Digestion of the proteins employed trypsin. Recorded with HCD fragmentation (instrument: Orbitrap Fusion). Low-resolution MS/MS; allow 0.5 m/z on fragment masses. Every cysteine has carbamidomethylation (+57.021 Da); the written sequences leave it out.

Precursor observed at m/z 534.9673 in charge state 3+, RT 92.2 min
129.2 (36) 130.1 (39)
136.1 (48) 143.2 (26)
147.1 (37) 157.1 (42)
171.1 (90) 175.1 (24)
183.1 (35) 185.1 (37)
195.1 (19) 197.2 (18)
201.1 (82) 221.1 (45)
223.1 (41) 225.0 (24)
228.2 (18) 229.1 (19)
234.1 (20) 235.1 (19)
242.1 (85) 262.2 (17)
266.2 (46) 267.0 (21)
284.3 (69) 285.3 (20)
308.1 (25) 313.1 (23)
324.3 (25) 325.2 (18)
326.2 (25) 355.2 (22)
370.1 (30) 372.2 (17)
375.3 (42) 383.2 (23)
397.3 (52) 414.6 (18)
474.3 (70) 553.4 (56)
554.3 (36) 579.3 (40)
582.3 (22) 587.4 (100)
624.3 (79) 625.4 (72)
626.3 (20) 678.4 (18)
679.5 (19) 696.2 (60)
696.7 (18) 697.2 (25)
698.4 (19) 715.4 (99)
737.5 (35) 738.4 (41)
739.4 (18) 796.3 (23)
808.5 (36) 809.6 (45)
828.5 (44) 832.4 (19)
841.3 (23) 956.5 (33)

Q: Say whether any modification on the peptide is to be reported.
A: No, there is none to report.

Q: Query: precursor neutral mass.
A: 1601.880 Da = 3 × (m/z − 1.00728).

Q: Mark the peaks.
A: {"y1 +K": 147.1, "y2 +H": 284.3, "y3 +L": 397.3, "y5 +GV": 553.4, "y6 +A": 624.3, "y7 +L": 737.5, "y8 +A": 808.5, "y15²⁺": 696.7, "b2-NH3": 195.1}

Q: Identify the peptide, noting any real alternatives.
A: NPIGDAGAVALAGVLHK (near certain)

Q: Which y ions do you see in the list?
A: y1, y2, y3, y5, y6, y7, y8 and y15.

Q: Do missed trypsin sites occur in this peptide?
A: It has none.